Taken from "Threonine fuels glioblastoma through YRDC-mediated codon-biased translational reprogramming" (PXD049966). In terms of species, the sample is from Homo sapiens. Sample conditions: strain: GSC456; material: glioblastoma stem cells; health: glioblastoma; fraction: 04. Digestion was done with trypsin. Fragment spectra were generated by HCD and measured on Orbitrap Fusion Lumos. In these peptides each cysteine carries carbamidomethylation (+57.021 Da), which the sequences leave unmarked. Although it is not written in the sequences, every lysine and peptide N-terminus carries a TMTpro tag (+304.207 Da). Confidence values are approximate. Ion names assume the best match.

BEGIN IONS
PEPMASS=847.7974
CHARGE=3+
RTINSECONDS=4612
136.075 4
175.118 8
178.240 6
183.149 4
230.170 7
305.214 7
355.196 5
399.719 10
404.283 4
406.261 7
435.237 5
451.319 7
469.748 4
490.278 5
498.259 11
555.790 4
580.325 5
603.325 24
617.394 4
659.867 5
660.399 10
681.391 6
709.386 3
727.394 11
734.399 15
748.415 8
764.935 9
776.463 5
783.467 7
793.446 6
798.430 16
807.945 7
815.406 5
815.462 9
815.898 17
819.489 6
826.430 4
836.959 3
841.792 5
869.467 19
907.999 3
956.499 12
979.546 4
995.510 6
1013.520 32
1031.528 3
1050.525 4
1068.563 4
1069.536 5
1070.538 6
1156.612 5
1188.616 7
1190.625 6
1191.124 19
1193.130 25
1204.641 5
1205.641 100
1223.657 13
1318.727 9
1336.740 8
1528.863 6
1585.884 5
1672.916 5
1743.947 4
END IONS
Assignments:
mz,ion
175.118,y1
305.214,intact tag
355.196,SGPL internal
406.261,b1
490.278,y5++
580.325,b3
603.325,y7++
659.867,y8++
709.386,b4-H2O
727.394,b4
764.935,y10++
793.446,y11++
798.430,b5
836.959,y12++
841.792,parent-H2O+++
869.467,b6
907.999,y14++
956.499,b7
979.546,y5
995.510,b8-H2O
1013.520,b8
1031.528,PEENKE internal
1068.563,y17++
1188.616,y7-NH3
1205.641,y7
1223.657,b10
1318.727,y8
1336.740,b11
1528.863,y10
1585.884,y11
1672.916,y12
1743.947,y13
Proposed peptide: TSSFAASGPLIPEENKER
Assignment confidence: firm, 99%
Mods: only the fixed ones
Molecular formula: C99[13C]14H183N25[15N]4O36
Theoretical neutral mass: 2540.3732 Da
Cleavages seen: 11 of 17